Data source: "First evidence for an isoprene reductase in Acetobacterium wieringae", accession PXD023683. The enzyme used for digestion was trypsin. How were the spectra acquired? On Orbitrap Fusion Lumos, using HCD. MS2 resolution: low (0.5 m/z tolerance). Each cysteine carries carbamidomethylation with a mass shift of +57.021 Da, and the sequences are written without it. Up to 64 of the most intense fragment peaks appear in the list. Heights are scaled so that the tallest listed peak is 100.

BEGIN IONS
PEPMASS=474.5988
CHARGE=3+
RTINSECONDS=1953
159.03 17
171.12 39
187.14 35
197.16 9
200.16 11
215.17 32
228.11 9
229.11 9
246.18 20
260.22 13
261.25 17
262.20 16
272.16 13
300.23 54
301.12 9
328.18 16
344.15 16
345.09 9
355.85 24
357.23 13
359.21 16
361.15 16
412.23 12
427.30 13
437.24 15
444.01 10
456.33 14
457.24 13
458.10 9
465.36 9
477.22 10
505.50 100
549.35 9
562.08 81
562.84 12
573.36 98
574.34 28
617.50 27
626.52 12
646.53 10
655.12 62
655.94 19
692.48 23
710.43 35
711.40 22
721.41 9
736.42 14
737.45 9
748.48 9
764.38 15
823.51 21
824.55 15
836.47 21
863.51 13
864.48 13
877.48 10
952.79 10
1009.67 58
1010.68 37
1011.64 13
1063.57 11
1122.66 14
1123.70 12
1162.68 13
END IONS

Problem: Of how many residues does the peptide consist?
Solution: 13 residues in total.

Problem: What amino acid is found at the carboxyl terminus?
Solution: K = lysine.

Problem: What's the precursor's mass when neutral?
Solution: Result 1420.775 Da; calc: (m/z − 1.00728) × 3.

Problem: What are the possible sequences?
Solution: LGEIGEIHPMVVK, 0.99

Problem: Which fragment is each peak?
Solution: 505.50 y9 2+; 573.36 y5; 562.08 y10 2+; 655.12 y12 2+; 1009.67 y9; 300.23 b6 2+ or b3; 171.12 b2; 1010.68 y9 isotope; 710.43 y6; 574.34 y5 isotope; 355.85 y6 2+; 823.51 y7; 246.18 y2; 437.24 y12 3+; 824.55 y7 isotope; 1122.66 y10; 272.16 a3; 412.23 y7 2+; 1123.70 y10 isotope; 626.52 y11 2+